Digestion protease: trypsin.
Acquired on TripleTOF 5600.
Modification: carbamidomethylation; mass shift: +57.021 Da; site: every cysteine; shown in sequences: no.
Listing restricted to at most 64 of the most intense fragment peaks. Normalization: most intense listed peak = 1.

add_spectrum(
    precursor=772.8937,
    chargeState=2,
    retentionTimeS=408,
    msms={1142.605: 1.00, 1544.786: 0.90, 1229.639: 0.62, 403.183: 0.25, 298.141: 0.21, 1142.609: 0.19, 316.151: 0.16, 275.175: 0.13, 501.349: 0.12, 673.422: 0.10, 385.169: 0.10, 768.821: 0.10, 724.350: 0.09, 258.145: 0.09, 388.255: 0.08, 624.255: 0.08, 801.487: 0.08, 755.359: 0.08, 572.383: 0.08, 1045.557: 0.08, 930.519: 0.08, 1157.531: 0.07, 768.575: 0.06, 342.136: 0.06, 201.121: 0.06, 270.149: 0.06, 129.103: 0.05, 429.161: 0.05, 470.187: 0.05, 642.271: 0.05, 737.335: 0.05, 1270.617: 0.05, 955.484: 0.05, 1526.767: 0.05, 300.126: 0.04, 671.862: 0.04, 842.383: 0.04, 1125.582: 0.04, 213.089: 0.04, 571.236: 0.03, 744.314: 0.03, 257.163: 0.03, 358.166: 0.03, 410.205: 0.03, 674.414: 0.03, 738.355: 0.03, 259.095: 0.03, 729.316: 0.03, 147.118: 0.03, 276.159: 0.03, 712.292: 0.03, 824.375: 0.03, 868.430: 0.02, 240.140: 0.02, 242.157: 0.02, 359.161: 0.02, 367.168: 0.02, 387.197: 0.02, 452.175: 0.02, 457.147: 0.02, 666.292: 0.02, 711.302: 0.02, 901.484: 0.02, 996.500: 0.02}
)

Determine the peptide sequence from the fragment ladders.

The precursor's neutral mass is 1543.773 Da, given m/z 772.8937 and charge 2+.

y ladder as read from the C-terminus, with water plus a proton (19.018) as the base:
y2 275.175: +256.157 = tentatively K + Q, order unknown
y3 388.255: +113.080 = L/I
y4 501.349: +113.094 = L/I
y5 572.383: +71.034 = A
y6 673.422: +101.039 = T
y7 801.487: +128.065 = Q
y8 930.519: +129.032 = E
y9 1045.557: +115.038 = D
y10 1142.605: +97.048 = P
y11 1229.639: +87.034 = S
Gap from the last y ion to MH+: 315.14 = tentatively E + W, order unknown

b-ion series, N-terminus onward, starting at 1.007 (a proton):
b ion 316.151: +315.144 = unidentified residues
b ion 403.183: +87.032 = S
b ion 744.314: +341.131 = unidentified residues
b ion 1157.531: +413.217 = unidentified residues
b ion 1270.617: +113.086 = L/I
Delta (MH+ - H2O - last b): 256.15 = tentatively K + Q, order unknown

So far the sequence reads [gap 315.144]SPDEQTALL[gap 256.157], with masses in place of the unread parts. L = Leu or Ile.

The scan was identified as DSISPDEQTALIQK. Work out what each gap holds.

315.144 Da is DSI, whose residues add up to 315.143.
256.157 Da is QK, whose residues add up to 256.154.
Whole peptide: calculated 1543.773 Da, measured 1543.773.

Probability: 99%
Peak annotations: {"y2+ +QK": 275.18, "y3+ +I": 388.26, "y4+ +L": 501.35, "y5+ +A": 572.38, "y6+ +T": 673.42, "y7+ +Q": 801.49, "y8+ +E": 930.52, "y9+ +D": 1045.56, "y10+ +P": 1142.61, "y11+ +S": 1229.64, "y12++ +I": 671.86, "b3+ +DSI": 316.15, "b4+ +S": 403.18, "b7+ +PDE": 744.31, "b11+": 1157.53, "b12+ +I": 1270.62, "y1-H2O+": 129.10, "y2-H2O+": 257.16, "y2-NH3+": 258.15, "y10-NH3+": 1125.58, "b3-H2O+": 298.14, "b4-H2O+": 385.17, "prec+": 1544.79, "int(PD)": 213.09, "int(SPDE)": 429.16, "int(PDEQ)": 470.19, "int(PDEQT)": 571.24, "int(PDEQTA)": 642.27}